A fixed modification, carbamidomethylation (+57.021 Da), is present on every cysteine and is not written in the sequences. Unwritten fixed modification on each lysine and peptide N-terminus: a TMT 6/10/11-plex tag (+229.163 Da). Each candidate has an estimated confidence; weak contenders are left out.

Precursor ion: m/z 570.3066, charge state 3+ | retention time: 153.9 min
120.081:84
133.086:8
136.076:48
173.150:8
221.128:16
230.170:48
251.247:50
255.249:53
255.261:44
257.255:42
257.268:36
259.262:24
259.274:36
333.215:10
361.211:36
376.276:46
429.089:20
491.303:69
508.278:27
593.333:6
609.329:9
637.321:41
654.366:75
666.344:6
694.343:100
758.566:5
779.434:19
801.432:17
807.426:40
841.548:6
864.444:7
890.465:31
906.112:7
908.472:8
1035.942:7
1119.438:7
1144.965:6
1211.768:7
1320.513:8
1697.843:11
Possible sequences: {"MFEGLTFYDK": 0.99}
Modifications: only the fixed ones | Calculated mass: 1707.8948 Da | Precursor mass error: +1.9 ppm | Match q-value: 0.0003 | Taxon: Cyprinodon variegatus | Neutral mass: 1707.898 Da | Residues whose order the peaks leave open: none
Peak identities: immonium F at 120.081; immonium Y at 136.076; whole tag at 230.170; a1 at 333.215; b1 at 361.211; y1 at 376.276; y2 at 491.303; b2 at 508.278; a3 at 609.329; b3 at 637.321; y3 at 654.366; y9-NH3^2 at 666.344; b4 at 694.343; a5 at 779.434; y4 at 801.432; b5 at 807.426; b6-H2O at 890.465; b6 at 908.472

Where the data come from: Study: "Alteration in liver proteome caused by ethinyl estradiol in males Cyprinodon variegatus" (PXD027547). This sample is of Cyprinodon variegatus origin. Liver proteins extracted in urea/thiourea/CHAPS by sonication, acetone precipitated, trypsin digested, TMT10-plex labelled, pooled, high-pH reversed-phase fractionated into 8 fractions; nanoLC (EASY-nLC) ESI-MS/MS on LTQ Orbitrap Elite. Experimental condition: run type: fraction series; material: liver; sex: male; TMT mix: 5 ethinyl estradiol 100 ng/L pools and 5 solvent control (DMSO) pools; time: 7 days exposure. Proteolytic enzyme: trypsin. These spectra were measured on LTQ Orbitrap Elite.